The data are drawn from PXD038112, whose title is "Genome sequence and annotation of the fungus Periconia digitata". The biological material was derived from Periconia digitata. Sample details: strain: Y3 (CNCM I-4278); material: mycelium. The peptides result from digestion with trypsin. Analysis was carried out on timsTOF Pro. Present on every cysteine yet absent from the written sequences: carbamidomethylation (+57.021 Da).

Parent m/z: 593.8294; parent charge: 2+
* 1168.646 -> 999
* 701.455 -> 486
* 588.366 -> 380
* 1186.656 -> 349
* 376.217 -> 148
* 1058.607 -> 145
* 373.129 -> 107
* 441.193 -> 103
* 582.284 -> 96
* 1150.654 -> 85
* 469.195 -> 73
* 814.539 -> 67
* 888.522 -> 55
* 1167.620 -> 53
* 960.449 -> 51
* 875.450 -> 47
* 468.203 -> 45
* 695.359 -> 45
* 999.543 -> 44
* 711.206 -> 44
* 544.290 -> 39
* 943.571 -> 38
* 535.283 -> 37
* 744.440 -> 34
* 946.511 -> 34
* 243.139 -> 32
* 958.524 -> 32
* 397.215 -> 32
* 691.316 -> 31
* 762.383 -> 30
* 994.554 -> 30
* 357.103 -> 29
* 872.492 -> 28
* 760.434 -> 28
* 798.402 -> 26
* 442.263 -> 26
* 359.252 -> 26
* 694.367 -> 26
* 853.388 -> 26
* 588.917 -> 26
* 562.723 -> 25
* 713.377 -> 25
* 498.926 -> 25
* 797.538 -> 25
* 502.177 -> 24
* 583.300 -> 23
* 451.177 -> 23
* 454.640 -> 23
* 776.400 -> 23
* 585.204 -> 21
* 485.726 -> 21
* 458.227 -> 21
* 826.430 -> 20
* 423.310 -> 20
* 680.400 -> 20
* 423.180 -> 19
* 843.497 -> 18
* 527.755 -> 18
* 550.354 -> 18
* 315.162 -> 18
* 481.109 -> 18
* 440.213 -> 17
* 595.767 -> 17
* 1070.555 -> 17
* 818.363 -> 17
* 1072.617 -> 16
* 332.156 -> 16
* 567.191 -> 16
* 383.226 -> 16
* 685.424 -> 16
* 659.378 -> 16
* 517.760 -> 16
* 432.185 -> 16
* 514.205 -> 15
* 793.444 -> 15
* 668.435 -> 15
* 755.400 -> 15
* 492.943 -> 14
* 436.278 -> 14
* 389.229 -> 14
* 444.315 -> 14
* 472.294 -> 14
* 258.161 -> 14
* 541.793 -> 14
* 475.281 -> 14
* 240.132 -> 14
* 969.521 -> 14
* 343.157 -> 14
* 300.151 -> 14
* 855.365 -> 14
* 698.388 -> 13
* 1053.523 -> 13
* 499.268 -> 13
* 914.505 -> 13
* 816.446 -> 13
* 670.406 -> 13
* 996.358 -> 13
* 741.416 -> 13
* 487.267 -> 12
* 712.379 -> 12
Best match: QDEIILVTQK
Chance of being right: 0.99
Other possibilities: nothing close
Modifications: none
Formula: C52H91N13O18
Mass error: -13.7 ppm
Share of listed intensity explained: 41%
Bonds covered: 7 of 9
Species: Periconia digitata
Neutral mass: 1185.644 Da
Peak annotations: 376.22 [y(3)]; 475.28 [y(4)]; 588.37 [y(5)]; 701.46 [y(6)]; 814.54 [y(7)]; 943.57 [y(8)]; 472.29 [y(8) 2+]; 1058.61 [y(9)]; 373.13 [b(3)]; 712.38 [b(6)]; 468.20 [b(4)-H2O]; 469.20 [b(4)-NH3]; 582.28 [b(5)-NH3]; 694.37 [b(6)-H2O]; 695.36 [b(6)-NH3]; 793.44 [b(7)-H2O]; 1186.66 [parent]; 442.26 [internal LVTQ]